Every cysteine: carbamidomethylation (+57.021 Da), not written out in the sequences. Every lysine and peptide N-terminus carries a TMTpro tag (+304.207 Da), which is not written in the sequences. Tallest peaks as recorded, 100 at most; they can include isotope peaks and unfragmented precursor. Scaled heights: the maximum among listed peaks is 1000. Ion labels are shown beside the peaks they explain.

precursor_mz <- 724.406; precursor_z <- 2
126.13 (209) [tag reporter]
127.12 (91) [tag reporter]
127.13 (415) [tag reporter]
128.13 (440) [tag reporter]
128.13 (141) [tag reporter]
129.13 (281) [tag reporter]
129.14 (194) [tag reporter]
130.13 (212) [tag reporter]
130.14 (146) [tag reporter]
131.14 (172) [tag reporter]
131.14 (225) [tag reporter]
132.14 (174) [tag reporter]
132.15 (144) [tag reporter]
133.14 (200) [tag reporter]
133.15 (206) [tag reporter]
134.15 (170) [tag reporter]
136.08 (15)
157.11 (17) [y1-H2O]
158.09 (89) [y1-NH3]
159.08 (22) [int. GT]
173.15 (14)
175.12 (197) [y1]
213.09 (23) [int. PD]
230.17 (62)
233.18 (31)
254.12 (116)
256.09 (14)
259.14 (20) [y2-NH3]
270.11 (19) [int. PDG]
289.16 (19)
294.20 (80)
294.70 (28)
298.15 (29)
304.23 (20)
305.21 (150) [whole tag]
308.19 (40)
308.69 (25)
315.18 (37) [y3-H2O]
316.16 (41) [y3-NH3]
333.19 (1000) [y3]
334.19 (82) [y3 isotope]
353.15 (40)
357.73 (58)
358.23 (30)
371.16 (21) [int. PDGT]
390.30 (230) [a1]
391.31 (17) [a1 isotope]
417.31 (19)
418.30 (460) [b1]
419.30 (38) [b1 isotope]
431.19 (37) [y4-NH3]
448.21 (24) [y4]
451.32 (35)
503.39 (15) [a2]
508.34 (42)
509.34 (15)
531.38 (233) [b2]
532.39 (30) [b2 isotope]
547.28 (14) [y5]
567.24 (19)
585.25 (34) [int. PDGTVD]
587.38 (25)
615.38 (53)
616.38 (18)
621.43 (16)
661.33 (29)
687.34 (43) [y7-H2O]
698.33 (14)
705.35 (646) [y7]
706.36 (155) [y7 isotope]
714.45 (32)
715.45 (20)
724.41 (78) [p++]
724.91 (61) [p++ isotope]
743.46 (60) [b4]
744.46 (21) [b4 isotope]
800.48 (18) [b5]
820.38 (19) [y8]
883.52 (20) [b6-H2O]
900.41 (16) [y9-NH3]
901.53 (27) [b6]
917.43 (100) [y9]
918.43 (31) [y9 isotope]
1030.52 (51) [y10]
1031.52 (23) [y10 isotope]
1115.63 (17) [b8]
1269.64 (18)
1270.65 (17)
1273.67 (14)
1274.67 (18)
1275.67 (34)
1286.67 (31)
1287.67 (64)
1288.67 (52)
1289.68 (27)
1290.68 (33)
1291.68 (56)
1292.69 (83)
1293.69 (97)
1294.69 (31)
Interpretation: ILPDGTVDGTR 0.99
Monoisotopic mass: 1446.8003 Da | Backbone bonds with an ion: 9 of 10 | Protein: Fibroblast growth factor 1 (Fgf1, P61149) | Protein's organism: Rattus norvegicus | Observed mass: 1446.797 Da | Order not shown by the fragments: G9-T10

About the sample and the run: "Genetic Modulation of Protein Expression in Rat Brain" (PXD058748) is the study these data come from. The sample is from Rattus norvegicus. The sample: material: whole brain. For digestion, trypsin was used. The instrument was Orbitrap Fusion, and the fragmentation method was HCD.